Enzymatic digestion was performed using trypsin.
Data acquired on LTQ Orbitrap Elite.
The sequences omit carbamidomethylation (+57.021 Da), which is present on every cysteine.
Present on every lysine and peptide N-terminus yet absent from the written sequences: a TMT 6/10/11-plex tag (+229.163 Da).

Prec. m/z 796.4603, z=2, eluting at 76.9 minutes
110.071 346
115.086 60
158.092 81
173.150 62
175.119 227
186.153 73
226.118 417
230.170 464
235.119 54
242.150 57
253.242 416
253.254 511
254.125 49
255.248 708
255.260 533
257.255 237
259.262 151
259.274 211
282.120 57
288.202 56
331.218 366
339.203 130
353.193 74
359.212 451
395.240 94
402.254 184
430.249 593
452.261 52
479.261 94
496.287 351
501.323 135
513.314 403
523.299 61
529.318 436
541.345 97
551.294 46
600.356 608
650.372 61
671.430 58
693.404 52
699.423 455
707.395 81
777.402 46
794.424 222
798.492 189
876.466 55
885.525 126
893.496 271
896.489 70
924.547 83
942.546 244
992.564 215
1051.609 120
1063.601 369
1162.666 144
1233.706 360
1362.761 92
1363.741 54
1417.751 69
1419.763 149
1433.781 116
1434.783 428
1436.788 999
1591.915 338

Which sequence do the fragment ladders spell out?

Precursor m/z 796.4603, charge 2+, neutral mass 1590.906 Da.

The y-ion series, read from the C-terminus, with a start of 19.018 (water plus a proton):
y1 175.119: +156.101 = R
y2 288.202: +113.083 = L/I
y4 513.314: +225.112 = a gap that could be P + Q
y5 650.372: +137.058 = H
y6 707.395: +57.023 = G
y7 794.424: +87.029 = S
y8 893.496: +99.072 = V
y9 992.564: +99.068 = V
y10 1063.601: +71.037 = A
y11 1162.666: +99.065 = V
y12 1233.706: +71.040 = A
Delta mass, final y ion to intact peptide (MH+): 358.21 = E with the terminal +229.16

b ions: N-terminus first, starting mass one proton (1.007):
b1 359.212: +358.205 = E with the terminal +229.16
b2 430.249: +71.037 = A
b3 529.318: +99.069 = V
b4 600.356: +71.038 = A
b5 699.423: +99.067 = V
b6 798.492: +99.069 = V
b7 885.525: +87.033 = S
b8 942.546: +57.021 = G

Partial sequence: EAVAVVSGH[225.112]LR. I and L are not distinguished.

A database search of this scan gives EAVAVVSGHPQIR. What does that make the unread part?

225.112 = PQ (calculated 225.111)
The whole peptide comes to 1590.904 Da, against 1590.906 measured.

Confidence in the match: 99%
Fragment ions:
175.12: y1
288.20: y2
513.31: y4
650.37: y5
707.40: y6
794.42: y7
893.50: y8
992.56: y9
1063.60: y10
1162.67: y11
1233.71: y12
359.21: b1
430.25: b2
529.32: b3
600.36: b4
699.42: b5
798.49: b6
885.53: b7
942.55: b8
158.09: y1-NH3
496.29: y4-NH3
777.40: y7-NH3
876.47: y8-NH3
523.30: y10-H2O++
331.22: a1
402.25: a2
501.32: a3
671.43: a5
1591.92: parent
226.12: PQ internal
235.12: HP internal
242.15: QI internal
282.12: SGH internal
339.20: PQI internal
110.07: Imm-H
230.17: whole tag